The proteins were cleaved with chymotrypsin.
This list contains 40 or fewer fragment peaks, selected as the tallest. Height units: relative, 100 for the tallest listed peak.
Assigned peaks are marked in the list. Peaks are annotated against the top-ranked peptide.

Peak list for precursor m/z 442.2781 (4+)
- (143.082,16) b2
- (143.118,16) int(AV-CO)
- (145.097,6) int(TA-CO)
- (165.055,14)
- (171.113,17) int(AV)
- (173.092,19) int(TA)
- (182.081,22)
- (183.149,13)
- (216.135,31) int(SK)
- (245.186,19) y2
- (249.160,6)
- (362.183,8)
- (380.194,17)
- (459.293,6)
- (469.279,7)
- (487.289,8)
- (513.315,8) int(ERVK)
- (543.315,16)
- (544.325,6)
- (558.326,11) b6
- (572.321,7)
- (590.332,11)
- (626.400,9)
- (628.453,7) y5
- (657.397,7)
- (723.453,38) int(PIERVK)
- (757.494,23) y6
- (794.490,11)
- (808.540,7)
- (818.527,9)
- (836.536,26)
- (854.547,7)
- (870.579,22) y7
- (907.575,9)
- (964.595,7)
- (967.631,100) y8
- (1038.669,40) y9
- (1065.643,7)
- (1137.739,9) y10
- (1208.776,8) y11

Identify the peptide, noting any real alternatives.
AAVSKTAVAPIERVKLL
Chance of being right: 99%

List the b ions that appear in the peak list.
b2 and b6.

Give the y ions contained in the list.
y2, y5, y6, y7, y8, y9, y10 and y11.

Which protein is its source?
ADP/ATP translocase (ant-1.4, G5EFU2), residues 36 to 52 (shared; other genes: 3).

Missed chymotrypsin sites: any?
The missed-cleavage count is 1, with no cut after L16.